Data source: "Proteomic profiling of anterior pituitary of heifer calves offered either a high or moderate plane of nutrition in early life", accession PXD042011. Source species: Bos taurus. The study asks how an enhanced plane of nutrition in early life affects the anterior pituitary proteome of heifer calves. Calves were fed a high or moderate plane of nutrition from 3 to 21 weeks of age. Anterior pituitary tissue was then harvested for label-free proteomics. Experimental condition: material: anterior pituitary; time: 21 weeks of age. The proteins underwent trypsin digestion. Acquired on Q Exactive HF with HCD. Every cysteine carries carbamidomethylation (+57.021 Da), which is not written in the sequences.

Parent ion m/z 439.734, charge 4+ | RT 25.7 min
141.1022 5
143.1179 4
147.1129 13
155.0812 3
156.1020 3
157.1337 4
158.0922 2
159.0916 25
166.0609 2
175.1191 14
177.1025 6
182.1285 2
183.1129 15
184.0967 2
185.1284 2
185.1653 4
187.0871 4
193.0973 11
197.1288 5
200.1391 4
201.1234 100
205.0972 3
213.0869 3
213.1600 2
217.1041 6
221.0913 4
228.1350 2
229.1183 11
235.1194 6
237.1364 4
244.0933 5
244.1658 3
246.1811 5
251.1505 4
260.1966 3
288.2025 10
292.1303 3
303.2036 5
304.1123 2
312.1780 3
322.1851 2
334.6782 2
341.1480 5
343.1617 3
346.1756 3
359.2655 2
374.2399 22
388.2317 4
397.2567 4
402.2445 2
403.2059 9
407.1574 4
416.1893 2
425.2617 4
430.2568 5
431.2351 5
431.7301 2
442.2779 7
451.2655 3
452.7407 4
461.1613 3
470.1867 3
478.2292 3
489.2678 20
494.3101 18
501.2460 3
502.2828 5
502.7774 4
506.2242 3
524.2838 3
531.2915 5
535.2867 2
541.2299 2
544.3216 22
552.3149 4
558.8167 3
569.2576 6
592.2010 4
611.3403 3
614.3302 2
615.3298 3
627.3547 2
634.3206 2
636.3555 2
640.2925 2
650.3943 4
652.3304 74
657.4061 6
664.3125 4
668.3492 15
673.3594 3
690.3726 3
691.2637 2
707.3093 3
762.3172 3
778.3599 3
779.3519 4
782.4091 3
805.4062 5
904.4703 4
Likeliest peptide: VPDQEALVVHHENIR, probability 0.90
Calculated monoisotopic mass: 1754.9064 Da
Organism: Bos taurus
Observed mass: 1754.907 Da
Order taken from the database: V1-P2, D3-E5
What each peak is:
- y1-NH3, 158.0922
- y1, 175.1191
- b2, 197.1288
- y2, 288.2025
- y5^2+, 334.6782
- y3, 402.2445
- y6^2+, 403.2059
- y7^2+, 452.7407
- y8^2+, 502.2828
- y4, 531.2915
- y9^2+, 558.8167
- b5, 569.2576
- b6, 640.2925
- y5, 668.3492
- b14-H2O^2+, 782.4091
- y6, 805.4062
- y7, 904.4703